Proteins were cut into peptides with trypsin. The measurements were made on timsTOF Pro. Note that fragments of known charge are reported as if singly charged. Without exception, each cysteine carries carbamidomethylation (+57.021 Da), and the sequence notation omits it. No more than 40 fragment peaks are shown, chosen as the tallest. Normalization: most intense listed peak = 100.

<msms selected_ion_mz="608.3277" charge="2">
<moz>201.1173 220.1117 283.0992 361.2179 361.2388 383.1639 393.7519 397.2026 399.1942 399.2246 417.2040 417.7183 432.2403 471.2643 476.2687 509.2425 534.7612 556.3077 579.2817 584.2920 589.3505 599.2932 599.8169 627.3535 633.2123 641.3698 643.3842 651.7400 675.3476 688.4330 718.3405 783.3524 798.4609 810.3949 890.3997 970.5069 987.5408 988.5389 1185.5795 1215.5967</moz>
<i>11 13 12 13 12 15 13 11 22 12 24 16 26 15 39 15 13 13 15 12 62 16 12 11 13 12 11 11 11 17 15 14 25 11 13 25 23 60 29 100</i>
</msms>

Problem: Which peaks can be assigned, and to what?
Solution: {"y3 +LTK": 361.2388, "y4 +D": 476.2687, "y5 +L": 589.3505, "y9": 987.5408, "y7-H2O": 798.4609, "y9-NH3": 970.5069, "precursor-NH3++": 599.8169, "internal GNQV": 399.1942}

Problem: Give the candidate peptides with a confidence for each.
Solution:
1. DLGNQVLDLTK, near certain, 99%

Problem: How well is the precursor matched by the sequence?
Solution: Error in ppm: -8.1 (calculated m/z 608.3326).

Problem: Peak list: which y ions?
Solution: y3, y4, y5 and y9.

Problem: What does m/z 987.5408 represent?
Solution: That's y9 at m/z 987.5408, in other words the last 9 residues (GNQVLDLTK), charge 1+.

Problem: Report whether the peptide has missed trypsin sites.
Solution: Count: 0.